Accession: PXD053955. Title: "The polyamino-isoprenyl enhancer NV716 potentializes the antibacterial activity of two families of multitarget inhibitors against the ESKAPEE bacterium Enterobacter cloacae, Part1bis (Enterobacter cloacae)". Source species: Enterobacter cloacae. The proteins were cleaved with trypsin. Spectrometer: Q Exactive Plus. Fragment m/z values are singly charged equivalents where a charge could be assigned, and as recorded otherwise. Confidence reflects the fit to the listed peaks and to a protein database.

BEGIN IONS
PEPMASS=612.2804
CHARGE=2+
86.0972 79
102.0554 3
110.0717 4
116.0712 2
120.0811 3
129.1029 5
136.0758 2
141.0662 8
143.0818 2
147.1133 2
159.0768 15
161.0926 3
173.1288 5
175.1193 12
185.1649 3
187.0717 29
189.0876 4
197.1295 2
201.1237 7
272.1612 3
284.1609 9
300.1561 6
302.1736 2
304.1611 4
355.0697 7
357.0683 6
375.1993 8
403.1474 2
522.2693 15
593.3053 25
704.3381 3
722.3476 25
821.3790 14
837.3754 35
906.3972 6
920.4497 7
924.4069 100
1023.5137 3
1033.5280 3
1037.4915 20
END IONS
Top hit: GEISDEAFAER
Match confidence: 0.99
Could also be: n/a
Modifications: none | Elemental formula: C51H78N14O21 | Explained intensity: 82% | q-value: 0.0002
Ion assignments: 86.0972 is L/I immonium; 102.0554 is E immonium; 120.0811 is F immonium; 159.0768 is a2; 173.1288 is int(IS-28); 175.1193 is y1; 187.0717 is b2; 201.1237 is int(IS); 272.1612 is a3; 300.1561 is b3; 304.1611 is y2; 375.1993 is y3; 403.1474 is int(SDEA); 522.2693 is y4; 593.3053 is y5; 704.3381 is y6-18; 722.3476 is y6; 837.3754 is y7; 906.3972 is y8-18; 924.4069 is y8; 1037.4915 is y9